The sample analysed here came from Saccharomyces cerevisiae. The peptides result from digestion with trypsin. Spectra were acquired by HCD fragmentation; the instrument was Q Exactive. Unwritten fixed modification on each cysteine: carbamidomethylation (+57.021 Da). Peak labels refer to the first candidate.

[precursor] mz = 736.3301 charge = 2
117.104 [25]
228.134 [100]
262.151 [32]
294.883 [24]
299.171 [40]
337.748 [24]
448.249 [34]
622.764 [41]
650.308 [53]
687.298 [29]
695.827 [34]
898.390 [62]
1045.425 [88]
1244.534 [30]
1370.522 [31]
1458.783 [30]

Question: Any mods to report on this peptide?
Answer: Yes, specifically oxidation on M5 and oxidation on M7.

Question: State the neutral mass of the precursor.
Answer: Mass (neutral) 1470.646 Da, computed as (m/z − 1.00728) × 2.

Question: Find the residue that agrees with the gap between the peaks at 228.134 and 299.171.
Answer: For a gap of 71.037, the match is alanine (A), with residue mass 71.037.

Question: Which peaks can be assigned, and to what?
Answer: 262.151 = y2 +SR, 448.249 = y4 +SV, 650.308 = y6 +SD, 898.390 = y8 +TM[+15.9949], 1045.425 = y9 +M[+15.9949], 622.764 = y11++ +AQ, 228.134 = b2 +LN, 299.171 = b3 +A

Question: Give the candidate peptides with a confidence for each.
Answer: LNAQM[+15.9949]TM[+15.9949]SDSVSR
How sure: 99%
Other contenders: n/a